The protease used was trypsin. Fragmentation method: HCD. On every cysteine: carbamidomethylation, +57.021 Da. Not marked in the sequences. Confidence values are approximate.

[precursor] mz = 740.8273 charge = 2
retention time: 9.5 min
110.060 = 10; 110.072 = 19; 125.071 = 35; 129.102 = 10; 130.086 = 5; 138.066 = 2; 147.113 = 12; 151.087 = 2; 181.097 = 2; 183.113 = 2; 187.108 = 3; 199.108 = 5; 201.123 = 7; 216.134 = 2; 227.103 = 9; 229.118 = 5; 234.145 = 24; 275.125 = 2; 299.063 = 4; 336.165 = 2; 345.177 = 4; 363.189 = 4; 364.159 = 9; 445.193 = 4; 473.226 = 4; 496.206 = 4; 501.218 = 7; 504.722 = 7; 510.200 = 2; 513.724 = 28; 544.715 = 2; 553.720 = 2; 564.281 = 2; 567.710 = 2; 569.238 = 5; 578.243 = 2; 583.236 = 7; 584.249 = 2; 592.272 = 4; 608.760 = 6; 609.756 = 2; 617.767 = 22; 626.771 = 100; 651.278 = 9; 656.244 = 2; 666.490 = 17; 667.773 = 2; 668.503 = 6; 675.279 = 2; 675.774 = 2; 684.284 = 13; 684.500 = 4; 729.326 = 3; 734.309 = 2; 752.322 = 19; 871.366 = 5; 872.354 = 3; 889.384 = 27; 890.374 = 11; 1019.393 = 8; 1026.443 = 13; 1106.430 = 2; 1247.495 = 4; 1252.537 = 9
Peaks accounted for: nothing assigned
First choice: not identified
Observed mass: 1479.640 Da